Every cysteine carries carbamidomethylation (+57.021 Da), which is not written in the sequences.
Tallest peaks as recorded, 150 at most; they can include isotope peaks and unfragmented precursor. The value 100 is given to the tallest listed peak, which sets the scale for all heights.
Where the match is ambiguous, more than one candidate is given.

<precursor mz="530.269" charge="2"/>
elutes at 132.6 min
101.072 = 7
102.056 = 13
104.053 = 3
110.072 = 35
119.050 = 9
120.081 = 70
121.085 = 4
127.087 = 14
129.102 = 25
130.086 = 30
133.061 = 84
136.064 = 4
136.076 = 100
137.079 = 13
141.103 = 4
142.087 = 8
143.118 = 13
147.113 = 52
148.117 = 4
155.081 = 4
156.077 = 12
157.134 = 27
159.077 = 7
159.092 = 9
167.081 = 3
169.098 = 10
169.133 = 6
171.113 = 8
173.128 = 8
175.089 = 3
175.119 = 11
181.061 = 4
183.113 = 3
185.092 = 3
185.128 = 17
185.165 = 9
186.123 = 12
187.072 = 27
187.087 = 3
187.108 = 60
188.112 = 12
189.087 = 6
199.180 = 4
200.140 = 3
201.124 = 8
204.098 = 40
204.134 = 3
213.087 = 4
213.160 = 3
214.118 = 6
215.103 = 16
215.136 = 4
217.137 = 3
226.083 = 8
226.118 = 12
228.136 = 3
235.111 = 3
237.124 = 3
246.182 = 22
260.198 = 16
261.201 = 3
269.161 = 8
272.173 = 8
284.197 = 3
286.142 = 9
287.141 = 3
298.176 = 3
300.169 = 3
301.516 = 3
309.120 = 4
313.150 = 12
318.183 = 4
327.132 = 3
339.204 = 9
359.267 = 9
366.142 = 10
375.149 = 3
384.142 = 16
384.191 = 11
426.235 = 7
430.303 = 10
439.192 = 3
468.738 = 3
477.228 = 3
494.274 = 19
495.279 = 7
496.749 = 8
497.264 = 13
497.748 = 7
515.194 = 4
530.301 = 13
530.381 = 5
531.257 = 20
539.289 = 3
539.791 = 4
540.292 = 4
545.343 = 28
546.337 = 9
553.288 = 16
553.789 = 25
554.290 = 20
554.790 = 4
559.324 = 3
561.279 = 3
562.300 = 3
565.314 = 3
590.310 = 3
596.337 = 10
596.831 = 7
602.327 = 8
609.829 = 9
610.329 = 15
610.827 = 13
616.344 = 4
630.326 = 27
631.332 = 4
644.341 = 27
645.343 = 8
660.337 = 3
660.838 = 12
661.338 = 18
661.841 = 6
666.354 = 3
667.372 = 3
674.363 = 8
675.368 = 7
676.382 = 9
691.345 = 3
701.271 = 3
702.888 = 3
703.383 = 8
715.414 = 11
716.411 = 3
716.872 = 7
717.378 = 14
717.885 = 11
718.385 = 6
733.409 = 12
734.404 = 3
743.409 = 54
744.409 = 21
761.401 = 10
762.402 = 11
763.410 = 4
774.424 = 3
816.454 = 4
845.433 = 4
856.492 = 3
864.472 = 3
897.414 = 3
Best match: [Gln->pyro-Glu]-QNTGMWLVK
How sure: very likely, 90%
Formula: C48H74N12O13S
Monoisotopic mass: 1058.5219 Da
Matched intensity: 14%
Bonds covered: 7 of 8
Protein: General transcription factor IIF subunit 2 (GTF2F2, A0A8V0XDY1)
Taxon: Gallus gallus
Annotation: 101.072 [immonium Q], 104.053 [immonium M], 129.102 [y1-H2O], 130.086 [y1-NH3], 147.113 [y1], 148.117 [y1 isotope], 159.092 [immonium W], 226.083 [b2], 246.182 [y2], 309.120 [b3-H2O], 327.132 [b3], 359.267 [y3], 366.142 [b4-H2O], 515.194 [b5], 545.343 [y4], 676.382 [y5], 701.271 [b6], 733.409 [y6]

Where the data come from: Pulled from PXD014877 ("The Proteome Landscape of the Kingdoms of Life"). The sample: organism: Gallus gallus; fraction: high-pH fraction 7. Proteolytic enzyme: trypsin. Which instrument and fragmentation? Q Exactive and HCD.